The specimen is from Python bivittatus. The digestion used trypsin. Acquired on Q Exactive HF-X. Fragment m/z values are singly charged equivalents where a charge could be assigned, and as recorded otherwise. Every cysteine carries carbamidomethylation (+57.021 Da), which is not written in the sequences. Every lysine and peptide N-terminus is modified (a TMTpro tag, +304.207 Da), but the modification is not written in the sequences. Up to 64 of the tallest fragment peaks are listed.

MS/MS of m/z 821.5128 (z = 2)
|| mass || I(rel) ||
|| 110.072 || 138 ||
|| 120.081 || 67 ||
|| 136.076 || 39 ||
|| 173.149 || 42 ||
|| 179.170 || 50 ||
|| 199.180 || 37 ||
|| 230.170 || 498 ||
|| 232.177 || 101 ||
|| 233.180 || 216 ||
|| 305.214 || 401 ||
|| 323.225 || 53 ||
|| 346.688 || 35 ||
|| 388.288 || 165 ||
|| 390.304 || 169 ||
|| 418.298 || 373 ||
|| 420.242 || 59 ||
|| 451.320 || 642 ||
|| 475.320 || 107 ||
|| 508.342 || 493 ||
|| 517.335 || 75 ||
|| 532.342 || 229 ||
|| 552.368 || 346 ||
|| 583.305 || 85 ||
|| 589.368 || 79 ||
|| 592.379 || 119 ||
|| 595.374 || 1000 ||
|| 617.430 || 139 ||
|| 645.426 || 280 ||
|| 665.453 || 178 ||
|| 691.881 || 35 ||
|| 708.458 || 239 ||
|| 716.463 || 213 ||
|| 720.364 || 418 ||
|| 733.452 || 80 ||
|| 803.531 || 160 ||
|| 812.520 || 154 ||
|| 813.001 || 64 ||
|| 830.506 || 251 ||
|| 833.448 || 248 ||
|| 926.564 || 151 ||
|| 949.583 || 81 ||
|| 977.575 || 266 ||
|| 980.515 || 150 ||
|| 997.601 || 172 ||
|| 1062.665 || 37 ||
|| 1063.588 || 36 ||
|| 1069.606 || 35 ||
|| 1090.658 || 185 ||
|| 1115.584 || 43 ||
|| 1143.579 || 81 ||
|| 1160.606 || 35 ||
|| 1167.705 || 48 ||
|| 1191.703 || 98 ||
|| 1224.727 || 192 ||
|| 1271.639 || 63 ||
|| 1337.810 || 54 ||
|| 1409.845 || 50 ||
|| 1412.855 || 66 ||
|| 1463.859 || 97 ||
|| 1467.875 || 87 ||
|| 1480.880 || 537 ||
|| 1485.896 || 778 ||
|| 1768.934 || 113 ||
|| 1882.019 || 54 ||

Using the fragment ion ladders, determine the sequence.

With a charge of 2+, the precursor at m/z 821.5128 amounts to 1641.011 Da as a neutral molecule.

Start at 19.018 (water plus a proton) and follow the y series from the C-terminus:
y1 451.320: +432.302 = K(+304.21)
y2 552.368: +101.048 = T
y3 665.453: +113.085 = L/I
y4 812.520: +147.067 = F
y5 926.564: +114.044 = N
y6 997.601: +71.037 = A
y8 1167.705: +170.104 = a gap that fits A + V, or G + L/I (order open)
y9 1224.727: +57.022 = G
Last y ion to MH+: 417.29 = L/I with the terminal +304.21

From a start of one proton (1.007), the b ions read from the N-terminal end:
b1 418.298: +417.291 = L/I with the terminal +304.21
b2 475.320: +57.022 = G
b3 532.342: +57.022 = G
b4 645.426: +113.084 = L/I
b5 716.463: +71.037 = A
b6 830.506: +114.043 = N
b7 977.575: +147.069 = F
b8 1090.658: +113.083 = L/I
b9 1191.703: +101.045 = T
Gap between the last b ion and the whole peptide (MH+, less water): 432.30 = K(+304.21)

The match is LGGIANFLTK (calculated mass 1641.011 Da). The steps do not tell L from I, so the letters chosen there are not shown by the ladders.

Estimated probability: 0.99
Peaks accounted for: 451.320 is y1 +K; 552.368 is y2 +T; 665.453 is y3 +L; 812.520 is y4 +F; 926.564 is y5 +N; 997.601 is y6 +A; 1167.705 is y8 +GI; 1224.727 is y9 +G; 418.298 is b1 +L; 475.320 is b2 +G; 532.342 is b3 +G; 645.426 is b4 +I; 716.463 is b5 +A; 830.506 is b6 +N; 977.575 is b7 +F; 1090.658 is b8 +L; 1191.703 is b9 +T; 390.304 is a1; 617.430 is a4; 949.583 is a7; 1062.665 is a8; 813.001 is parent-NH3++; 120.081 is imm(F); 305.214 is cleaved tag